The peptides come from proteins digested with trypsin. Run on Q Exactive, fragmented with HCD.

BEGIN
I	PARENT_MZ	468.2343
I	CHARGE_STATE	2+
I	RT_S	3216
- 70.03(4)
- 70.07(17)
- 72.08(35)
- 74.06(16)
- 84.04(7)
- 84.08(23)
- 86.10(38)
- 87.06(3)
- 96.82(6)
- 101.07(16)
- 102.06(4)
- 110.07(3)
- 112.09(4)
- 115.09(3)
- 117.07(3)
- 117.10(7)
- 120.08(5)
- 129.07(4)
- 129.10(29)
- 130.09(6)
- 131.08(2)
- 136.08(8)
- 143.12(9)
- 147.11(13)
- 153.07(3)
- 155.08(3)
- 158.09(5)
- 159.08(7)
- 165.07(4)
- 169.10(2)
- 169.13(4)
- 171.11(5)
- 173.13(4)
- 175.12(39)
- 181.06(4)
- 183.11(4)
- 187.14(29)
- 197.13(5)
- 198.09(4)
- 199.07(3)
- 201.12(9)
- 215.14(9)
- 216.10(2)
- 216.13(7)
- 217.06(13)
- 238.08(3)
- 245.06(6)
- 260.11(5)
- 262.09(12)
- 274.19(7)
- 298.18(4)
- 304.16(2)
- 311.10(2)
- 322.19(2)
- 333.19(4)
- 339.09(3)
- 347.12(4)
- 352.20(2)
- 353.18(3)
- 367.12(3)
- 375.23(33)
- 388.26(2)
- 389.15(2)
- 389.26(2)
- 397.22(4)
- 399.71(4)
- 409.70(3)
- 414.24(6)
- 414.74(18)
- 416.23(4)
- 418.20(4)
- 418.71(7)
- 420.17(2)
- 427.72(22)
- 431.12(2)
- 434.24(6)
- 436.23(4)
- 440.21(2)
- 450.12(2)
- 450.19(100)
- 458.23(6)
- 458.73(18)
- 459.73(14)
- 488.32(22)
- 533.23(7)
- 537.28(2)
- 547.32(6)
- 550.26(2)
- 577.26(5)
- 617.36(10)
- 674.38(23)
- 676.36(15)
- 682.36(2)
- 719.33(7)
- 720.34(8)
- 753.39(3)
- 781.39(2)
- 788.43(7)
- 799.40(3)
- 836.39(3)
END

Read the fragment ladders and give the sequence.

Precursor (2+) at m/z 468.2343: neutral mass 934.454 Da.

The y series is read from the C-terminus and starts from water plus a proton (19.018):
y1 175.12: +156.10 = R
y2 274.19: +99.07 = V
y3 375.23: +101.04 = T
y4 488.32: +113.09 = L/I
y5 617.36: +129.04 = E
y6 674.38: +57.02 = G
y7 788.43: +114.05 = N
Last y ion to whole peptide (MH+): 147.03 = M(+15.99)

For the matched peptide, M[Oxidation]NGEITVR, the calculated mass is 934.454 Da. The ladders do not distinguish L from I.

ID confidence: 99%
Assigned peaks:
72.08 → imm. V
74.06 → imm. T
84.04 → imm. E-H2O
86.10 → imm. L/I
87.06 → imm. N
102.06 → imm. E
112.09 → imm. R-NH3
158.09 → y1-NH3
175.12 → y1
198.09 → b2-CH4SO
245.06 → b2-NH3
262.09 → b2
274.19 → y2
375.23 → y3
431.12 → b4-NH3
436.23 → parent-CH4SO++
488.32 → y4
617.36 → y5
674.38 → y6
788.43 → y7